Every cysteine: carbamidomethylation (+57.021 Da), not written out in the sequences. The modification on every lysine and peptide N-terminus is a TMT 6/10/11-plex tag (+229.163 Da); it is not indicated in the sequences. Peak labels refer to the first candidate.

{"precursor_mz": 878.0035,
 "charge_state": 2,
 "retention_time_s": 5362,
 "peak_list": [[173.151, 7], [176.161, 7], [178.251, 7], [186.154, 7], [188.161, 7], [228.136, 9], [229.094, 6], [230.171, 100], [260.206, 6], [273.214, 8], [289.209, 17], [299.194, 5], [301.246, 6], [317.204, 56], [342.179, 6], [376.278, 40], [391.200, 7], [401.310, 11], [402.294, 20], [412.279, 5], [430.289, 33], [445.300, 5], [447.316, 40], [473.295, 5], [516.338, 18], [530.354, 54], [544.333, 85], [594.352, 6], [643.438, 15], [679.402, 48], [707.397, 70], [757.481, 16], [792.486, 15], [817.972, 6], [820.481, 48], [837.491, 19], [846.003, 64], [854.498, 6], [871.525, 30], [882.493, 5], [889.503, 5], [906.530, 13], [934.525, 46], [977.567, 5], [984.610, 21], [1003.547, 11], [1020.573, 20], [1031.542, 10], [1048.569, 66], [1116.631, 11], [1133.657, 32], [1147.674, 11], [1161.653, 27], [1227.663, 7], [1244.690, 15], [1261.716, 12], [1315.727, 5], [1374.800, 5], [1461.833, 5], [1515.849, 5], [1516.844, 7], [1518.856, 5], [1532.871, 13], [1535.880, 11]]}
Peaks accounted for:
internal LN: 228.14
internal NN: 229.09
cleaved tag: 230.17
a1+: 289.21
b1+: 317.20
internal LNN: 342.18
y1+: 376.28
internal LNY: 391.20
a2+: 402.29
b2-H2O+: 412.28
b2+: 430.29
y2+: 447.32
a3+: 516.34
y3-CH4SO+: 530.35
b3+: 544.33
y3+: 594.35
y4-CH4SO+: 643.44
a4+: 679.40
b4+: 707.40
y5-CH4SO+: 757.48
a5+: 792.49
b5+: 820.48
precursor-CH4SO++: 846.00
y6-CH4SO+: 871.53
a6+: 906.53
b6+: 934.53
y7-CH4SO+: 984.61
a7+: 1020.57
b7-NH3+: 1031.54
b7+: 1048.57
a8+: 1133.66
y8-CH4SO+: 1147.67
b8+: 1161.65
b9-CH4SO+: 1244.69
y9-CH4SO+: 1261.72
b10-CH4SO+: 1315.73
y10-CH4SO+: 1374.80
First choice: SLNYLNNIM[Oxidation]AK
Match confidence: confident, 99%
Mods: oxidation on M9 | Backbone bonds with an ion: 10 of 10 | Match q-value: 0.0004 | Protein: Branched-chain-amino-acid aminotransferase (ilvE, B8FU94) | Protein positions: 152-162 | Taxon: Desulfitobacterium hafniense | Precursor neutral mass: 1753.992 Da | Residues the ladder does not order: none

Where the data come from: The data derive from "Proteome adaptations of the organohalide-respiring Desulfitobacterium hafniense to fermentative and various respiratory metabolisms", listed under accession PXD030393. Taxon: Desulfitobacterium hafniense DCB-2. Recorded for this sample: strain: DCB-2; material: cells; extract: OFF-Gel peptide fraction; fraction: 12. Proteins were proteolysed with trypsin. Fragmentation was carried out by HCD, with Orbitrap Fusion Lumos as the instrument.